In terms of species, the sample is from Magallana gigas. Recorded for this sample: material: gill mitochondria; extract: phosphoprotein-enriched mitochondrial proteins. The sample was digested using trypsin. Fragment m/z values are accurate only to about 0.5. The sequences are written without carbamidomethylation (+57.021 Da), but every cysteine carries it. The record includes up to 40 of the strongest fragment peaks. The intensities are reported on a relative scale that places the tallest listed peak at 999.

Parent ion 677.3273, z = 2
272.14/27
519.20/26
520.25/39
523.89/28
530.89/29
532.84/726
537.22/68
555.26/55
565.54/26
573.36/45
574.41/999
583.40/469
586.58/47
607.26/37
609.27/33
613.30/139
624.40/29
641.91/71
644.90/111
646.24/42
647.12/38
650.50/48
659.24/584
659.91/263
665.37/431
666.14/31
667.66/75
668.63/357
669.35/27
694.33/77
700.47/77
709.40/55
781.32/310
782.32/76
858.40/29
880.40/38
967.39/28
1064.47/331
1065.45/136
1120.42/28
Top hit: TSTPSVSSSSSAQK
How sure: 99%
Formula: C53H92N16O25; Monoisotopic mass: 1352.6420 Da; Share of listed intensity explained: 62%; Cleavages seen: 8 of 13; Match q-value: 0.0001; Protein: Protein lap4 (CGI_10025025, K1QIL3); Protein positions: 1107-1120; Organism: Magallana gigas; Observed mass: 1352.640 Da; Order not shown by the fragments: T1-S2, S10-K14
Fragment assignments:
272.14 → b_3-H2O
520.25 → y_5
532.84 → y_11^2
555.26 → b_6-H2O
573.36 → b_6
574.41 → y_12-H2O^2
583.40 → y_12^2
607.26 → y_6
668.63 → p-H2O^2
694.33 → y_7
781.32 → y_8
782.32 → y_8 iso1
880.40 → y_9
967.39 → y_10
1064.47 → y_11
1065.45 → y_11 iso1